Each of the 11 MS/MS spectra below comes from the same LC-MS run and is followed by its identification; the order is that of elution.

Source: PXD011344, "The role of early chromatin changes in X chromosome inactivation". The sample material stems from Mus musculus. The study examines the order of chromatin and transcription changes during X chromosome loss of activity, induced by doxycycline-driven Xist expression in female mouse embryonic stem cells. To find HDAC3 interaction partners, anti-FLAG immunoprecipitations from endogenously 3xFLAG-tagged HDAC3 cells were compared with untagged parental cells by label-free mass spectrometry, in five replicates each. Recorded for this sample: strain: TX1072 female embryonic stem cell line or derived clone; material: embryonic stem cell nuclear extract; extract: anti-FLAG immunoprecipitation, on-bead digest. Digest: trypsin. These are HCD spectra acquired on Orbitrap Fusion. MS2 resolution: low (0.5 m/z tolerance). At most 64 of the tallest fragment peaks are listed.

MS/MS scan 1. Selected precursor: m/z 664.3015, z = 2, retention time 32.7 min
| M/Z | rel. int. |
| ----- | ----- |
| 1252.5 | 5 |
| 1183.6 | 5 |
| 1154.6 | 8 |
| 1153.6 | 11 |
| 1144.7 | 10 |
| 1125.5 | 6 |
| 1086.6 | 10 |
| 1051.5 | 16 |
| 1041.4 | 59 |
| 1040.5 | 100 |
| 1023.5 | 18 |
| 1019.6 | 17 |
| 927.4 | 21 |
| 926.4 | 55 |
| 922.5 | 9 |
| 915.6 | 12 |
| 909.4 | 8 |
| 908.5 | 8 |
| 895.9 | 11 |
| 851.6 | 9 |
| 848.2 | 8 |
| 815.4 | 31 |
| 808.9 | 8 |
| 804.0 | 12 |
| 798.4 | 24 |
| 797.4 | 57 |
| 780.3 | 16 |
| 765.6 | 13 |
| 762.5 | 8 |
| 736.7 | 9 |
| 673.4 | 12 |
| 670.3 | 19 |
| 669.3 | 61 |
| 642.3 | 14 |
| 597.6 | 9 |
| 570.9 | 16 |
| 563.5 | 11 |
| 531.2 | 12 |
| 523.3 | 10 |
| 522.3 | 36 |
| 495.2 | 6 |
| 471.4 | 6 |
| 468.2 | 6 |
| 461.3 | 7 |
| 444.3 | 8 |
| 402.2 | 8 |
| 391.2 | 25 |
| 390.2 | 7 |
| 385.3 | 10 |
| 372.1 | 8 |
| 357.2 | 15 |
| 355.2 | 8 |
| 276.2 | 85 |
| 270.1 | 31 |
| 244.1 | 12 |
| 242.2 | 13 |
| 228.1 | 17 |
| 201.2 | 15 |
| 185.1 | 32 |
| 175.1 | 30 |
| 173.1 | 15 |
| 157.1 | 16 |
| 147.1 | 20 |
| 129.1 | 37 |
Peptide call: SSINEQFMDTR
Conf.: secure
Annotated peaks:
276.2  y2
391.2  y3
522.3  y4
669.3  y5
797.4  y6
926.4  y7
1040.5  y8
1153.6  y9
402.2  b4
531.2  b5
780.3  y6-NH3
390.2  y6-H2O++
908.5  y7-H2O
1023.5  y8-NH3
270.1  b3-H2O
385.3  b4-NH3
642.3  b6-NH3
147.1  a2
1125.5  a10
157.1  b2-H2O or y1-H2O
175.1  b2 or y1
909.4  y7-NH3 or a8
523.3  y4 isotope
670.3  y5 isotope
798.4  y6 isotope
927.4  y7 isotope
1041.4  y8 isotope
1154.6  y9 isotope

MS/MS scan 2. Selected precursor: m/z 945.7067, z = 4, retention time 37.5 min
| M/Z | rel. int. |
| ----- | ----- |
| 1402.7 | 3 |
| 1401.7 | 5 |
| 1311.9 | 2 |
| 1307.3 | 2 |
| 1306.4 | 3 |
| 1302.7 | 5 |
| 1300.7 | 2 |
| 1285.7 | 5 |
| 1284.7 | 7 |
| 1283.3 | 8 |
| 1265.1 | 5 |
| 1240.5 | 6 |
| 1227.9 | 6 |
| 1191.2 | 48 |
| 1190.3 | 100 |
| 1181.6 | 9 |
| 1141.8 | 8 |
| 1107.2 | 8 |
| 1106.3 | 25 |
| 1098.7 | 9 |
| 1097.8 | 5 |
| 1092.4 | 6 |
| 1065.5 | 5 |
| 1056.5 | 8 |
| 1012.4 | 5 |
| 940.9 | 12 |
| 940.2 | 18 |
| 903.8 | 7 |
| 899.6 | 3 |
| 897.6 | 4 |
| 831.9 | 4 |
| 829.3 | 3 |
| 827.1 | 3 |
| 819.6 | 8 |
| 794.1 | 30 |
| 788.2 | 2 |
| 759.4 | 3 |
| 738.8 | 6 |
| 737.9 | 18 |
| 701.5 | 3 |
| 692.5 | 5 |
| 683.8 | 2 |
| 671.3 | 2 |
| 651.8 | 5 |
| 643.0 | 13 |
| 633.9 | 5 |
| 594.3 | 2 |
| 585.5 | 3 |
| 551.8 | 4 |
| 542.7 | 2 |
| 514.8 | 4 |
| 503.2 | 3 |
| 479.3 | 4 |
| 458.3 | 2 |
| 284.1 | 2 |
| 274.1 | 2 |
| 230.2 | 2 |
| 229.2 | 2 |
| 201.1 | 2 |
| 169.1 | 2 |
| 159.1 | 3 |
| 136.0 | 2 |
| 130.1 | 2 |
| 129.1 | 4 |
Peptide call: TKGDTPASAGDTLSVPAPAVQHEDTIKTECPNTNEGK
Conf.: probable
Annotated peaks:
759.4  y7
1092.4  y10
1106.3  y20++
737.9  y20+++
1141.8  y21++
1190.3  y22++
794.1  y22+++
1283.3  y24++
503.2  b5
671.3  b7
829.3  b9
551.8  b12++
1302.7  b14
651.8  b14++
1401.7  b15
129.1  y1-H2O
643.0  b14-H2O++
1402.7  b15 isotope

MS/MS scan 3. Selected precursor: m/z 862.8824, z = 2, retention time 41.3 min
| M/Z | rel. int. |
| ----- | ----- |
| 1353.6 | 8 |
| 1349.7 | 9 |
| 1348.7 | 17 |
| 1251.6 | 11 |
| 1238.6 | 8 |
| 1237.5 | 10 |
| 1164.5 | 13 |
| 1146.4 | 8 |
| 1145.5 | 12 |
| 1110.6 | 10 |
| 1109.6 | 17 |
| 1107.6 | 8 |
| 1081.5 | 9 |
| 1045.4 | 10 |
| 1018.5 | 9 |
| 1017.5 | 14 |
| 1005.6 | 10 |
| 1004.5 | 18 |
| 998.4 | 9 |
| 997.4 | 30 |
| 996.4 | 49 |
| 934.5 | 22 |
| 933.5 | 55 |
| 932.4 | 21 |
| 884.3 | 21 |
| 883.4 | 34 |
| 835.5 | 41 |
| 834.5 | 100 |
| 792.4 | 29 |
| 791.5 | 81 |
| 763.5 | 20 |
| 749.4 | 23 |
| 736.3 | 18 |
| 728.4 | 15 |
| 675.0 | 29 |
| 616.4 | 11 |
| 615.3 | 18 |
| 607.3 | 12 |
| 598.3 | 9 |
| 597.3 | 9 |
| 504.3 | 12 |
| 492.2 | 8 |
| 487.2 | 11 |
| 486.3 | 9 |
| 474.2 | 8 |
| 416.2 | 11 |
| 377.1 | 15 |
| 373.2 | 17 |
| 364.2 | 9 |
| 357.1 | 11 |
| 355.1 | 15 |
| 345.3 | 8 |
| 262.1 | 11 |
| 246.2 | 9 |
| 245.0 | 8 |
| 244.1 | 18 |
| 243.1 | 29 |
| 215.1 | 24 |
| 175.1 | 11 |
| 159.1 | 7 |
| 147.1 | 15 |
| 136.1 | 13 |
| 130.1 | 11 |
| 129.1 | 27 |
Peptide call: FNDPSGCAPSPGAYDVK
Conf.: secure
Annotated peaks:
147.1  y1
246.2  y2
749.4  y7
933.5  y9
1004.5  y10
1107.6  y11
1164.5  y12
1251.6  y13
1348.7  y14
675.0  y14++
262.1  b2
377.1  b3
474.2  b4
129.1  y1-H2O
136.1  imm Y
934.5  y9 isotope
1005.6  y10 isotope
1349.7  y14 isotope

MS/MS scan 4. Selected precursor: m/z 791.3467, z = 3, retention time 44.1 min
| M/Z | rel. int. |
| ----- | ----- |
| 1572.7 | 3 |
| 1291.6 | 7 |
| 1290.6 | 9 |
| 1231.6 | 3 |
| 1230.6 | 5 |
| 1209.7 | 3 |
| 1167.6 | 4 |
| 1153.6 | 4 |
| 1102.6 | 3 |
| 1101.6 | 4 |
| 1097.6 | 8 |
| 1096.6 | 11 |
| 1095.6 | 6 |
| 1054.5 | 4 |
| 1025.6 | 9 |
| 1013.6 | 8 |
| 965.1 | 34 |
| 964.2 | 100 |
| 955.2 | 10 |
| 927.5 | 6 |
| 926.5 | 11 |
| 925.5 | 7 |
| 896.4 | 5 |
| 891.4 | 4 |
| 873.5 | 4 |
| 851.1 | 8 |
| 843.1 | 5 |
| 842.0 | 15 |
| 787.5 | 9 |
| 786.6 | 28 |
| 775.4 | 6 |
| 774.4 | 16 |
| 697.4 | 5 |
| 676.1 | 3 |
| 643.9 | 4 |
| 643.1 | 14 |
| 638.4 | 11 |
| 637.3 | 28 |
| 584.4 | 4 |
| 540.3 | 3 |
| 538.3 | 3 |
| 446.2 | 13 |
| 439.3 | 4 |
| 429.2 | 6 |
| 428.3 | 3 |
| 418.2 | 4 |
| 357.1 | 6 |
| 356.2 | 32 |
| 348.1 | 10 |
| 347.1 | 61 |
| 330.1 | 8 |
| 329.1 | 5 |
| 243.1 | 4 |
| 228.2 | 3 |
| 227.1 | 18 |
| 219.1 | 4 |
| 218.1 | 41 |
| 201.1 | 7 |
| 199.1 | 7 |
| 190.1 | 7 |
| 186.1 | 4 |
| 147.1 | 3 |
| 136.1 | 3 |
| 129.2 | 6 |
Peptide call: NCEVPEEPEDEDLVHPTYEK
Conf.: secure
Annotated peaks:
147.1  y1
439.3  y3
540.3  y4
637.3  y5
774.4  y6
873.5  y7
1101.6  y9
1230.6  y10
786.6  y13++
851.1  y14++
964.2  y16++
643.1  y16+++
1013.6  y17++
218.1  b2
347.1  b3
446.2  b4
129.2  y1-H2O
842.0  y14-H2O++
955.2  y16-H2O++
201.1  b2-NH3
329.1  b3-H2O
330.1  b3-NH3
429.2  b4-NH3
190.1  a2
418.2  a4
136.1  imm Y
638.4  y5 isotope
775.4  y6 isotope
1102.6  y9 isotope
1231.6  y10 isotope

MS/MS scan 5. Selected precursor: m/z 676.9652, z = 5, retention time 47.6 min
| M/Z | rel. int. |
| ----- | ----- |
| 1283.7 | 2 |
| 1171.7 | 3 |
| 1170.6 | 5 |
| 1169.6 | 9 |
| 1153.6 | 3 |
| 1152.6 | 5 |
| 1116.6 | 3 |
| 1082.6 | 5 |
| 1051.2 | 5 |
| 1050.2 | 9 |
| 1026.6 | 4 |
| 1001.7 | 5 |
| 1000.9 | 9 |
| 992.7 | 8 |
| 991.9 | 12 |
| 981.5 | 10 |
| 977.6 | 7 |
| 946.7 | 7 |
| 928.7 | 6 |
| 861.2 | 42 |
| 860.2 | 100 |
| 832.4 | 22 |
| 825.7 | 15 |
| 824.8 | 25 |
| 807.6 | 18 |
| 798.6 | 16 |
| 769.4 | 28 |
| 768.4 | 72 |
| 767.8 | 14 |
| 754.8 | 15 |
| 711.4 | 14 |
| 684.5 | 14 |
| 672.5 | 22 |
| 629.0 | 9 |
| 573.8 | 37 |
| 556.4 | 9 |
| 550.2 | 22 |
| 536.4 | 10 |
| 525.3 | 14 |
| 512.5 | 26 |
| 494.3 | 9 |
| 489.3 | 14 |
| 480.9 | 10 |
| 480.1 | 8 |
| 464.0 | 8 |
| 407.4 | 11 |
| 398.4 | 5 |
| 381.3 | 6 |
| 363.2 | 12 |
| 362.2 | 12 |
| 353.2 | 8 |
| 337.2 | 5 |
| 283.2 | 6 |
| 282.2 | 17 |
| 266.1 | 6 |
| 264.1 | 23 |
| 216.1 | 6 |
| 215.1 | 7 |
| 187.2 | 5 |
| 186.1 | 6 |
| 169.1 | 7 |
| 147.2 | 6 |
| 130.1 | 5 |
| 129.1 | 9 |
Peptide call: LPHSAHASTKPPAAPALAPPSVLSTNVGSVYNTK
Conf.: probable
Annotated peaks:
147.2  y1
362.2  y3
525.3  y4
711.4  y6
768.4  y7
981.5  y9
1082.6  y10
1169.6  y11
824.8  b17++
550.2  b17+++
860.2  b18++
573.8  b18+++
1000.9  b21++
1050.2  b22++
129.1  y1-H2O
1152.6  y11-NH3
769.4  y7 isotope
1153.6  y11-NH3 isotope
1170.6  y11 isotope

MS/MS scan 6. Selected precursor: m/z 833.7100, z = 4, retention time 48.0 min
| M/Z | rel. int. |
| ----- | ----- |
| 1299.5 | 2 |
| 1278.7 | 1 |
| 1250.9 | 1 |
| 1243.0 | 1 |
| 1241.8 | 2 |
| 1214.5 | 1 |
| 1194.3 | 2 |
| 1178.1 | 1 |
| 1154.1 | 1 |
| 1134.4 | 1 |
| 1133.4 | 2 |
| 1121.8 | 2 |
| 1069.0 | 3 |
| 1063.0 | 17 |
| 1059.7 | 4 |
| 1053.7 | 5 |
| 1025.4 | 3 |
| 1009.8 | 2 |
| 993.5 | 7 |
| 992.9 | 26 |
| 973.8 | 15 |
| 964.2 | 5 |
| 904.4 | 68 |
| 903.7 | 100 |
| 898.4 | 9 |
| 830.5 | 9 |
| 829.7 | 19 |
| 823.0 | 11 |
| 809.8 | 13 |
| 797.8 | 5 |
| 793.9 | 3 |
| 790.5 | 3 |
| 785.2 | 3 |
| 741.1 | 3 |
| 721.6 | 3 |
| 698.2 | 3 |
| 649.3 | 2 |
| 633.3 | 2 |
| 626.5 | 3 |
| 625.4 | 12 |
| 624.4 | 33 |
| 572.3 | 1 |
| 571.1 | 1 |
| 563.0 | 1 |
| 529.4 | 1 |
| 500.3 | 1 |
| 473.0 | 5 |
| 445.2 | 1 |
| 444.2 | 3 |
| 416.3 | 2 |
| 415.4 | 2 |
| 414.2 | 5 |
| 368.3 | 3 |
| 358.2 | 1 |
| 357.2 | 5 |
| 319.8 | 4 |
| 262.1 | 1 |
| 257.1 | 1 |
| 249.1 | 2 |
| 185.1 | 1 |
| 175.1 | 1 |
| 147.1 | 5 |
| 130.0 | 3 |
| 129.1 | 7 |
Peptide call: REGTPPPPPPPRDLTETYKPRPLDPLGPLK
Conf.: probable
Annotated peaks:
147.1  y1
357.2  y3
414.2  y4
624.4  y6
444.2  b4
319.8  b6++
368.3  b7++
903.7  b24+++
973.8  b26+++
1063.0  b29+++
904.4  y16-H2O++ or y16-NH3++
358.2  y3 isotope
625.4  y6 isotope

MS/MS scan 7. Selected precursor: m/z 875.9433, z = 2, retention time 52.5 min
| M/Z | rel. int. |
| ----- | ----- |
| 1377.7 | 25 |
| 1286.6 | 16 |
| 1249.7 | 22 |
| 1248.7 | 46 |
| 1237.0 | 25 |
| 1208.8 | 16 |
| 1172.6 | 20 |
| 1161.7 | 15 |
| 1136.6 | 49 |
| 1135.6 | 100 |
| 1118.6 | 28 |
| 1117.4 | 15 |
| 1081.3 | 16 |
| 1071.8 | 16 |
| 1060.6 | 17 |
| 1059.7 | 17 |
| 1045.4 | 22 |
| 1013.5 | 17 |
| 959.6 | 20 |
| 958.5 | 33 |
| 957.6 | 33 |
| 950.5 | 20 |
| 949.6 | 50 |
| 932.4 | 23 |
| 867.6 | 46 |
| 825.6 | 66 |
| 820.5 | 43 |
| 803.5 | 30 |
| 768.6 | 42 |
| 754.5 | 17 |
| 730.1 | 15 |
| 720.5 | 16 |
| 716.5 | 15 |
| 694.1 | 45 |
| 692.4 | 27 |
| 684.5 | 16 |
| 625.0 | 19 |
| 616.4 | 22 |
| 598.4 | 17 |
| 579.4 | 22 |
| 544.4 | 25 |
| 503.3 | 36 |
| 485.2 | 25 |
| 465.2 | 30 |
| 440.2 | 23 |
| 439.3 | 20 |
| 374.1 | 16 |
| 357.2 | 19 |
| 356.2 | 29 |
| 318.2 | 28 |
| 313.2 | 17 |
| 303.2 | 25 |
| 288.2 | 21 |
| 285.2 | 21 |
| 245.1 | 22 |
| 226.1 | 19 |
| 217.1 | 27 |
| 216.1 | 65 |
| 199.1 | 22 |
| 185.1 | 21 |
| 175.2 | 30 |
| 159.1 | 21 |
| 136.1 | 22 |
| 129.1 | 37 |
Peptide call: SQSAEIWEKLNFGNK
Conf.: secure
Annotated peaks:
318.2  y3
465.2  y4
579.4  y5
692.4  y6
820.5  y7
949.6  y8
1135.6  y9
1248.7  y10
625.0  y10++
1377.7  y11
768.6  y13++
216.1  b2
303.2  b3
374.1  b4
503.3  b5
616.4  b6
1059.7  b9
1172.6  b10
1286.6  b11
129.1  y1-H2O
803.5  y7-NH3
1118.6  y9-NH3
199.1  b2-NH3
285.2  b3-H2O
356.2  b4-H2O
485.2  b5-H2O
598.4  b6-H2O
159.1  imm W
950.5  y8 isotope
1136.6  y9 isotope
1249.7  y10 isotope

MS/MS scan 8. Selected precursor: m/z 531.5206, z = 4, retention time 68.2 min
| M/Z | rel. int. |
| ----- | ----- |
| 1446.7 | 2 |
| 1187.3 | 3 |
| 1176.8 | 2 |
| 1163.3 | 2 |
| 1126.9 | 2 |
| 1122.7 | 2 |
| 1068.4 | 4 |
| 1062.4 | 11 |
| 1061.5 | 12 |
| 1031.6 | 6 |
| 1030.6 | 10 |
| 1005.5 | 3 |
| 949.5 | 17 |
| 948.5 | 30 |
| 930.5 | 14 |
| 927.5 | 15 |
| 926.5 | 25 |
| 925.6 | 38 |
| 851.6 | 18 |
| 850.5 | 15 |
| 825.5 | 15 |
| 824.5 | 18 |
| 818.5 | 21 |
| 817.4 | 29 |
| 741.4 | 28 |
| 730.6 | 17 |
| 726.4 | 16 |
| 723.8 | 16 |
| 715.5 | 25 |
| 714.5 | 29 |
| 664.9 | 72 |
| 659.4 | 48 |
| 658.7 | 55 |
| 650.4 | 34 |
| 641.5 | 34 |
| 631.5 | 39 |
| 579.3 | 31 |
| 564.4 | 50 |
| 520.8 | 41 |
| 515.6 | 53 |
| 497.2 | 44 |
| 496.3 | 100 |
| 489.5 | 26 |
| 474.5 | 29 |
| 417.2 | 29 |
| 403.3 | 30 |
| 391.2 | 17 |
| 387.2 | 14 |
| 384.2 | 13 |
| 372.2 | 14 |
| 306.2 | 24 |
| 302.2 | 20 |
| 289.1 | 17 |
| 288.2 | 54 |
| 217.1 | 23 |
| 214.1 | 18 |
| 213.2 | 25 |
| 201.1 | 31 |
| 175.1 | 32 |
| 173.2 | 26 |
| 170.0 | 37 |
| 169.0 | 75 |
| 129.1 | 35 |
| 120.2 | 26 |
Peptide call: MLRTESDDLHTFLFEIR
Conf.: secure
Annotated peaks:
175.1  y1
288.2  y2
417.2  y3
564.4  y4
824.5  y6
925.6  y7
664.9  y16+++
201.1  b3++
631.5  b5
948.5  b8
1061.5  b9
650.4  b11++
1446.7  b12
723.8  b12++
520.8  b13+++
384.2  b3-NH3
930.5  b8-H2O
641.5  b11-H2O++
217.1  a2
120.2  imm F
926.5  y7 isotope
949.5  b8 isotope

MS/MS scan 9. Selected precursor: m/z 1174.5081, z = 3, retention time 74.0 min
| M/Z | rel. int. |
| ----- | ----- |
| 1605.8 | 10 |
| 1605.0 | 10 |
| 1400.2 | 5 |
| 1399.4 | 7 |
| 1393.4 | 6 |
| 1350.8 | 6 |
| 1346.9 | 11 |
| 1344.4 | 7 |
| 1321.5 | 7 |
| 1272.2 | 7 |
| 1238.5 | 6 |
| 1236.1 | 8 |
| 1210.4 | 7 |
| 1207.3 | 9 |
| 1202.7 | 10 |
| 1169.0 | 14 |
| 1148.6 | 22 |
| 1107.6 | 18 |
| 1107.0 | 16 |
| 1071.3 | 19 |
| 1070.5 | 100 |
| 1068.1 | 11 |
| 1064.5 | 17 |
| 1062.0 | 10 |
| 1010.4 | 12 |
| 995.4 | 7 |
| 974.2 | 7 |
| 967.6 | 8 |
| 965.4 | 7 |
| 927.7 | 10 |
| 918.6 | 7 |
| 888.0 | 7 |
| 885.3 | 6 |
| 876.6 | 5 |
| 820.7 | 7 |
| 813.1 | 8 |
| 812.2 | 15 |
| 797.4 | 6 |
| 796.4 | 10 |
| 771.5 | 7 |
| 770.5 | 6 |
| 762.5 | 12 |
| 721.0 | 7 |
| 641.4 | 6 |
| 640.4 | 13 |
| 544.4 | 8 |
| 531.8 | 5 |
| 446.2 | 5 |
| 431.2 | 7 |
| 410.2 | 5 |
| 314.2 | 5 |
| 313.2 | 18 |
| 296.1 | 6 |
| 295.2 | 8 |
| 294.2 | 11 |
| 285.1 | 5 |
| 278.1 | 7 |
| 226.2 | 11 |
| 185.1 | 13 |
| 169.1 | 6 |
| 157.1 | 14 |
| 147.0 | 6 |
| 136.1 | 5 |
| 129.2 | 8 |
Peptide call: SPQPPVEEEDEHFDDTVVCLDTYNCDLHFK
Conf.: probable
Annotated peaks:
147.0  y1
294.2  y2
431.2  y3
544.4  y4
762.5  y6
1207.3  y20++
1070.5  y27+++
185.1  b2
313.2  b3
410.2  b4
129.2  y1-H2O
1238.5  y10-NH3
967.6  b17-H2O++
157.1  a2
285.1  a3
136.1  imm Y

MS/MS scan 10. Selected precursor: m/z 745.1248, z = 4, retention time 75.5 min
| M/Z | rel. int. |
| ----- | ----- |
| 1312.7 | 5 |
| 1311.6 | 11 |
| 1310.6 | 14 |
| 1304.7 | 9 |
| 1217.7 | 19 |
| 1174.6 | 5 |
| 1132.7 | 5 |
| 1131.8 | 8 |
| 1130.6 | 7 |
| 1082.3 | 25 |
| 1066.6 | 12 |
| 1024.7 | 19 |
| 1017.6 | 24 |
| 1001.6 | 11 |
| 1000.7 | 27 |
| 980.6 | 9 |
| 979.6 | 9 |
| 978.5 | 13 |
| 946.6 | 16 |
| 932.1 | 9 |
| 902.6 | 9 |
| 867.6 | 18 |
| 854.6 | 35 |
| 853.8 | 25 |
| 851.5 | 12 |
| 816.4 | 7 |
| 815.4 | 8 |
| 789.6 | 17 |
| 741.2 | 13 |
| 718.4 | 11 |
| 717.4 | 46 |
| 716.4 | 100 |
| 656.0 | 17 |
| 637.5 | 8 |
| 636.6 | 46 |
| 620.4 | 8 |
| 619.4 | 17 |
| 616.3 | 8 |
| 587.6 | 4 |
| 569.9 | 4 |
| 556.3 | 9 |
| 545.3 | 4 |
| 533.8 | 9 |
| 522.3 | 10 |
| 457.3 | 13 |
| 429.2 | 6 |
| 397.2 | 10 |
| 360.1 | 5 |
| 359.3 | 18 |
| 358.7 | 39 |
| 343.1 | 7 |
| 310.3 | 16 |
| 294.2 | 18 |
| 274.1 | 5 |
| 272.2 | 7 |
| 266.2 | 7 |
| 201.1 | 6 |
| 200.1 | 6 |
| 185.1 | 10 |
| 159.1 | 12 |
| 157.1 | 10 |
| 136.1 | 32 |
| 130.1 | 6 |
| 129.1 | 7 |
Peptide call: SKDPSHELGMLDPGLEPPVYVPPPSYR
Conf.: probable
Annotated peaks:
522.3  y4
619.4  y5
310.3  y5++
716.4  y6
358.7  y6++
815.4  y7
978.5  y8
1174.6  y10
636.6  y11++
1310.6  b12
656.0  b12++
789.6  b15++
853.8  b16++
902.6  b17++
1000.7  b19++
1082.3  b20++
1131.8  b21++
157.1  y1-H2O or b3-H2O++
136.1  imm Y
620.4  y5 isotope
717.4  y6 isotope
979.6  y8 isotope
1311.6  b12 isotope

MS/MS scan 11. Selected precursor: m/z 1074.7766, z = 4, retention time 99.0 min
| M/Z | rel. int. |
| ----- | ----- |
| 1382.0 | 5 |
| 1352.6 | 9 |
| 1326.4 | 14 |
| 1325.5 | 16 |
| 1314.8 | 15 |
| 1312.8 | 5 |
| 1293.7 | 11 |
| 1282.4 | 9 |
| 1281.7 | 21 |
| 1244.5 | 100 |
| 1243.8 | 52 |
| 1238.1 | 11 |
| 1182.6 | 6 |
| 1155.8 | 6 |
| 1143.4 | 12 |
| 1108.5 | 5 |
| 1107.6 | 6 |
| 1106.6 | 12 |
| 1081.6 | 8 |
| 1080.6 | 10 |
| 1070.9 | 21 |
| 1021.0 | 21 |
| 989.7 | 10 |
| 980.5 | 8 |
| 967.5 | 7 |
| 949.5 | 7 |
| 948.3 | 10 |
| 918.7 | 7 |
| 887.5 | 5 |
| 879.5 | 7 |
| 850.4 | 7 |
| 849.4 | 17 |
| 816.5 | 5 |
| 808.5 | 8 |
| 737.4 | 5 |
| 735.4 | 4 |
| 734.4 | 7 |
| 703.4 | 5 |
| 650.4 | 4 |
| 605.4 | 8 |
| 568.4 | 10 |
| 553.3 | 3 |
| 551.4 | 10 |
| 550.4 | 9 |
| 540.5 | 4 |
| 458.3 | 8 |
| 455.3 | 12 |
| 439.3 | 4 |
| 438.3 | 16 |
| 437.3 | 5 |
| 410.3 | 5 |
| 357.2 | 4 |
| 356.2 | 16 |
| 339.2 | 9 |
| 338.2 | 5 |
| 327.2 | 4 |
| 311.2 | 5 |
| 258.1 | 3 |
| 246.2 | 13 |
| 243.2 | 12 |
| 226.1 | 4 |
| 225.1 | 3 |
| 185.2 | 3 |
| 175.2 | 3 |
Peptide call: QNIVLPPDDKGELDLPLENLDLSKECDSVSAVDEFPDAR
Conf.: probable
Annotated peaks:
175.2  y1
246.2  y2
458.3  y4
605.4  y5
734.4  y6
849.4  y7
948.3  y8
1106.6  y10
1155.8  y21++
1325.5  y24++
1243.8  y34+++
1281.7  y35+++
243.2  b2
356.2  b3
455.3  b4
568.4  b5
225.1  b2-H2O
226.1  b2-NH3
338.2  b3-H2O
339.2  b3-NH3
437.3  b4-H2O
438.3  b4-NH3
550.4  b5-H2O
551.4  b5-NH3
540.5  a5
357.2  b3 isotope
439.3  b4-NH3 isotope
735.4  y6 isotope
850.4  y7 isotope
949.5  y8 isotope